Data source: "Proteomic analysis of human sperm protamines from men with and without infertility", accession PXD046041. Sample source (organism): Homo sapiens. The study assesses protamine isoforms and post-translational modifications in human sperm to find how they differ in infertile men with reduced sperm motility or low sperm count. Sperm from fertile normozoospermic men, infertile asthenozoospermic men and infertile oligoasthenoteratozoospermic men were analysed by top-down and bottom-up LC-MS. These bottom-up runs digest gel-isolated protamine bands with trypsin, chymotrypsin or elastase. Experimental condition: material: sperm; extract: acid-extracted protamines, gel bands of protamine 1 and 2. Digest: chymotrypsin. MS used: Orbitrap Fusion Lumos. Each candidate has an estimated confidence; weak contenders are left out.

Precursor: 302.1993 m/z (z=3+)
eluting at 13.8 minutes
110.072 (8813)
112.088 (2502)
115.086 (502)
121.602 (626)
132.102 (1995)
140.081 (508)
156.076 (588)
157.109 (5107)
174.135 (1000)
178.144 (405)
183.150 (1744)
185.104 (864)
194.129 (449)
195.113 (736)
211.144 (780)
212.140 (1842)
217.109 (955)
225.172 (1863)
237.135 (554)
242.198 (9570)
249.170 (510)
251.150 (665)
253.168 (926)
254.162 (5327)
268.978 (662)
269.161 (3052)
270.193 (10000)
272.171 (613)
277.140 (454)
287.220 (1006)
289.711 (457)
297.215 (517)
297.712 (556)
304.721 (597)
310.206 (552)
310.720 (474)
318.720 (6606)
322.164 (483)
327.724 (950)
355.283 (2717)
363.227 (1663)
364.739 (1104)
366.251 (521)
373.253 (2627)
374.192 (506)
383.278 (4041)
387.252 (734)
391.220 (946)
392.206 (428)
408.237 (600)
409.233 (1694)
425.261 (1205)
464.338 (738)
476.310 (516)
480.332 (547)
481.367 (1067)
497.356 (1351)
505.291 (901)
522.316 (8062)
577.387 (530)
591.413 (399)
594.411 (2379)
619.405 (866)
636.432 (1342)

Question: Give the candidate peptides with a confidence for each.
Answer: RIIPRHL (99%)

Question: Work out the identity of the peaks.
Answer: {"y1": 132.102, "y2": 269.161, "y3": 425.261, "y4": 522.316, "b2": 270.193, "b3": 383.278, "b4": 480.332, "b5": 636.432, "b5^2+": 318.720, "b6^2+": 387.252, "y2-H2O": 251.150, "y3-NH3": 408.237, "y4-NH3": 505.291, "b2-NH3": 253.168, "b3-NH3": 366.251, "b5-NH3": 619.405, "b5-NH3^2+": 310.206, "a2": 242.198, "a3": 355.283, "int(IP-CO)": 183.150, "int(IP)": 211.144, "int(PR)": 254.162, "int(PRH)": 391.220, "immonium H": 110.072, "immonium R-NH3": 112.088}

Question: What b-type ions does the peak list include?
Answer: b2, b3, b4, b5 and b6.

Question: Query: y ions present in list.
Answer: y1, y2, y3 and y4.

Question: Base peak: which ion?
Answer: m/z 270.193 is b2: the first 2 residues (RI), charge 1+.